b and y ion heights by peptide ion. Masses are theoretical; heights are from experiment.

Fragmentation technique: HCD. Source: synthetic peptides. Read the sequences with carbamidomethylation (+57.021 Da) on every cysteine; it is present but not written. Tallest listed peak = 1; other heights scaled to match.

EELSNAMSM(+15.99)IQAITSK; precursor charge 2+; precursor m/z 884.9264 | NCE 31
147.113(0.17) y1+
234.145(0.28) y2+
259.092(0.83) b2+
335.193(1.00) y3+
372.177(0.17) b3+
448.277(0.34) y4+
519.314(0.44) y5+
644.289(0.14) b6+
647.372(0.25) y6+
760.456(0.22) y7+
775.329(0.03) b7+
862.361(0.02) b8+
907.492(0.17) y8+
994.524(0.66) y9+
1125.564(0.48) y10+
1196.601(0.19) y11+
1310.644(0.20) y12+
1397.676(0.18) y13+

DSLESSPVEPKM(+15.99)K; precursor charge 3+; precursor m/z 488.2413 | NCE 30
147.113(0.09) y1+
203.066(0.29) b2+
260.152(0.05) y4++
294.148(0.08) y2+
316.150(0.03) b3+
422.243(0.04) y3+
422.733(1.00) y7++
445.193(0.04) b4+
466.250(0.35) y8++
509.766(0.41) y9++
519.296(0.53) y4+
574.287(0.41) y10++
630.829(0.15) y11++
648.339(0.22) y5+
747.407(0.11) y6+
844.460(0.40) y7+
931.492(0.06) y8+
1018.524(0.10) y9+

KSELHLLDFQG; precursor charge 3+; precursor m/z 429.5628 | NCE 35
204.098(0.01) y2+
216.134(0.01) b2+
298.164(0.16) b5++
345.177(0.01) b3+
354.706(0.22) b6++
411.248(0.11) b7++
415.214(0.01) y7++
458.261(0.03) b4+
468.761(1.00) b8++
471.756(0.01) y8++
542.295(0.10) b9++
595.320(0.27) b5+
708.404(0.12) b6+
821.488(0.04) b7+
936.515(0.15) b8+
1083.583(0.01) b9+

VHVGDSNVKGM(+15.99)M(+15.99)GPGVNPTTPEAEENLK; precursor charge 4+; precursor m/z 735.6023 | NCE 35
147.113(0.20) y1+
237.135(1.00) b2+
260.197(0.06) y2+
336.203(0.36) b3+
355.167(0.07) b7++
374.240(0.14) y3+
448.873(0.06) b13+++
465.232(0.49) y8++
497.259(0.06) b10++
503.282(0.11) y4+
508.251(0.06) b5+
515.756(0.08) y9++
566.280(0.06) y10++
571.268(0.09) b17+++
632.325(0.10) y5+
672.805(0.17) b13++
703.362(0.36) y6+
709.326(0.19) b7+
744.361(0.08) y21+++
749.842(0.14) b15++
799.377(0.11) b16++
808.395(0.16) b8+
832.405(0.25) y7+
856.398(0.30) b17++
929.457(0.75) y8+
1002.456(0.16) y19++
1030.505(0.24) y9+
1228.606(0.11) y11+

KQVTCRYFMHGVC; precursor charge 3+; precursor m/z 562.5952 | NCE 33
179.048(1.00) y1+
257.161(0.01) b2+
278.117(0.03) y2+
309.157(0.01) b5++
335.138(0.01) y3+
472.197(0.03) y4+
542.274(0.02) b8++
607.794(0.05) b9++
665.778(0.01) y10++
676.324(0.03) b10++
704.834(0.05) b11++
715.312(0.03) y11++
779.342(0.02) y12++
1069.471(0.01) y8+